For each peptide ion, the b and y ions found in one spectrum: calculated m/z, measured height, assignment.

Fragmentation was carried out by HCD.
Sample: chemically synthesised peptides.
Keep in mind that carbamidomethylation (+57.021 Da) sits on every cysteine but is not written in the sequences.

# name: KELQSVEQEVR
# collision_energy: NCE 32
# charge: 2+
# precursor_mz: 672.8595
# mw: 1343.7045
m/z,intensità,assegnazione
175.119,19,y1
258.145,10,b2
274.187,32,y2
371.229,16,b3
403.230,5,y3
499.287,5,b4
531.289,17,y4
660.331,32,y5
759.400,27,y6
814.430,5,b7
846.432,100,y7
974.490,64,y8
1071.532,13,b9
1087.574,96,y9
1216.617,54,y10
END

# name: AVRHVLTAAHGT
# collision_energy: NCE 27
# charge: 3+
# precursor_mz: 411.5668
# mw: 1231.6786
m/z,intensità,assegnazione
120.066,4,y1
171.113,1,b2
177.087,7,y2
232.640,21,b4(2+)
279.138,2,y6(2+)
282.174,44,b5(2+)
314.146,26,y3
327.214,13,b3
335.680,2,y7(2+)
338.716,34,b6(2+)
385.183,11,y4
389.240,12,b7(2+)
424.759,22,b8(2+)
456.220,19,y5
460.277,22,b9(2+)
464.273,100,b4
528.807,3,b10(2+)
531.794,5,y10(2+)
557.268,53,y6
563.341,47,b5
581.328,2,y11(2+)
670.352,17,y7
676.425,3,b6
848.510,1,b8
919.547,7,b9
END

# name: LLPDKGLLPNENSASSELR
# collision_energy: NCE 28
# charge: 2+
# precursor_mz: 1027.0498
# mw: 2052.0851
m/z,intensità,assegnazione
175.119,2,y1
227.175,3,b2
288.203,3,y2
624.372,32,b6
737.456,9,b7
807.926,13,y15(2+)
850.540,16,b8
863.422,2,y8
913.966,100,y17(2+)
970.508,6,y18(2+)
1106.507,2,y10
1203.560,65,y11
1316.644,18,y12
1429.728,4,y13
1486.750,18,y14
1826.924,2,y17
END

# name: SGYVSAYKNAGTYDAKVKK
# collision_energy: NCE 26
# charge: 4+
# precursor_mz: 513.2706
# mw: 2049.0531
m/z,intensità,assegnazione
145.061,23,b2
147.113,10,y1
275.208,2,y2
287.208,15,y5(2+)
308.124,34,b3
344.721,2,y6(2+)
374.276,3,y3
407.193,5,b4
426.253,4,y7(2+)
441.586,3,y12(3+)
476.777,4,y8(2+)
495.940,8,y13(3+)
502.371,2,y4
505.287,12,y9(2+)
519.619,11,y14(3+)
540.806,5,y10(2+)
548.630,100,y15(3+)
573.408,4,y5
581.653,84,y16(3+)
597.828,10,y11(2+)
635.323,3,b18(3+)
636.007,43,y17(3+)
655.014,32,y18(3+)
661.875,6,y12(2+)
688.435,6,y6
743.407,8,y13(2+)
778.925,8,y14(2+)
822.441,33,y15(2+)
851.499,4,y7
871.975,5,y16(2+)
1009.568,1,y9
END

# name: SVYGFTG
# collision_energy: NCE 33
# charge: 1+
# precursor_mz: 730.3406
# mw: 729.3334
m/z,intensità,assegnazione
177.087,97,y2
187.108,100,b2
324.155,36,y3
350.171,36,b3
407.193,82,b4
544.240,26,y5
554.261,17,b5
END

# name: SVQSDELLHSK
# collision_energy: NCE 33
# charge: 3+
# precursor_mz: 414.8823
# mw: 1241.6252
m/z,intensità,assegnazione
147.113,44,y1
186.106,3,y3(2+)
187.108,44,b2
234.145,74,y2
242.648,2,y4(2+)
315.166,4,b3
363.711,3,y6(2+)
371.204,100,y3
421.224,7,y7(2+)
464.740,4,y8(2+)
484.288,57,y4
597.372,37,y5
726.414,20,y6
841.441,17,y7
928.473,13,y8
END

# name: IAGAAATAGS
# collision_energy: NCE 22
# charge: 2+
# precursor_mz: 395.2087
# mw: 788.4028
m/z,intensità,assegnazione
106.050,84,y1
163.071,100,y2
185.128,68,b2
234.108,15,y3
242.150,8,b3
335.156,17,y4
384.224,17,b5
406.193,8,y5
455.261,18,b6
556.309,31,b7
605.289,12,y8
627.346,11,b8
684.367,8,b9
END

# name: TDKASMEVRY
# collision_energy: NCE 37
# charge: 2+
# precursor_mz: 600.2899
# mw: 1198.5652
m/z,intensità,assegnazione
182.081,5,y1
217.082,8,b2
338.182,7,y2
345.177,6,b3
416.214,14,b4
437.251,38,y3
492.253,8,y8(2+)
503.246,2,b5
549.766,2,y9(2+)
566.293,11,y4
697.334,19,y5
784.366,89,y6
855.403,100,y7
983.498,15,y8
1098.525,2,y9
END

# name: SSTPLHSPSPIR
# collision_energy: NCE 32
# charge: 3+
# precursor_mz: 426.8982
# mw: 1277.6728
m/z,intensità,assegnazione
175.071,22,b2
175.119,29,y1
193.132,7,y3(2+)
285.174,11,y5(2+)
288.203,6,y2
328.690,3,y6(2+)
385.256,34,y3
397.219,46,y7(2+)
453.761,6,y8(2+)
472.288,17,y4
502.288,32,y9(2+)
552.812,11,y10(2+)
569.341,100,y5
596.328,4,y11(2+)
656.373,85,y6
793.432,35,y7
906.516,9,y8
1003.568,3,y9
END

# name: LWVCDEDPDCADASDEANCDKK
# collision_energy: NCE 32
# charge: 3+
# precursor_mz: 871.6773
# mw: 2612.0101
m/z,intensità,assegnazione
147.113,6,y1
275.208,19,y2
300.171,100,b2
390.235,4,y3
399.239,10,b3
533.727,2,y9(2+)
550.265,9,y4
559.270,2,b4
569.246,2,y10(2+)
664.308,13,y5
735.345,14,y6
742.293,8,y13(2+)
848.333,62,y15(2+)
864.388,15,y7
905.846,9,y16(2+)
918.366,6,b7
970.368,5,y17(2+)
979.415,11,y8
1027.881,7,y18(2+)
1066.447,22,y9
1107.896,14,y19(2+)
1137.484,18,y10
1157.431,13,y20(2+)
1252.511,17,y11
1323.548,12,y12
1483.579,7,y13
1598.606,3,y14
1695.658,16,y15
END

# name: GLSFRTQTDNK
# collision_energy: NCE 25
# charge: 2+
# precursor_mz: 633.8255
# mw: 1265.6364
m/z,intensità,assegnazione
147.113,17,y1
171.113,9,b2
258.145,5,b3
261.156,93,y2
376.183,6,y3
477.230,10,y4
505.257,3,y8(2+)
548.773,20,y9(2+)
560.773,2,b10(2+)
561.314,7,b5
605.289,3,y5
662.362,4,b6
706.337,6,y6
790.421,13,b7
862.438,3,y7
891.468,12,b8
1006.495,100,b9
1009.506,2,y8
1096.538,9,y9
1120.538,23,b10
END

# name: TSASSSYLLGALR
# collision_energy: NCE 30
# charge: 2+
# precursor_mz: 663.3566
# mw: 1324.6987
m/z,intensità,assegnazione
175.119,11,y1
189.087,43,b2
260.124,15,b3
288.203,12,y2
347.156,12,b4
359.240,10,y3
416.262,78,y4
529.346,58,y5
569.317,1,y11(2+)
642.430,59,y6
797.368,4,b8
805.493,60,y7
892.525,78,y8
979.557,87,y9
1066.589,100,y10
1137.626,65,y11
1224.658,6,y12
END

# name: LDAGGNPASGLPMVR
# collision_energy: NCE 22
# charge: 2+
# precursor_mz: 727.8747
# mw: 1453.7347
m/z,intensità,assegnazione
175.119,9,y1
229.118,5,b2
274.187,2,y2
300.155,4,b3
405.228,2,y3
414.198,5,b5
464.258,12,y9(2+)
502.281,53,y4
521.279,3,y10(2+)
528.241,37,b6
578.301,4,y12(2+)
613.819,30,y13(2+)
615.365,5,y5
625.294,2,b7
671.333,6,y14(2+)
672.386,17,y6
696.331,6,b8
759.418,19,y7
783.363,6,b9
830.455,6,y8
840.385,2,b10
927.508,100,y9
953.469,23,b11
1041.551,7,y10
1098.572,6,y11
1155.594,8,y12
1181.562,2,b13
1226.631,2,y13
1280.630,4,b14
END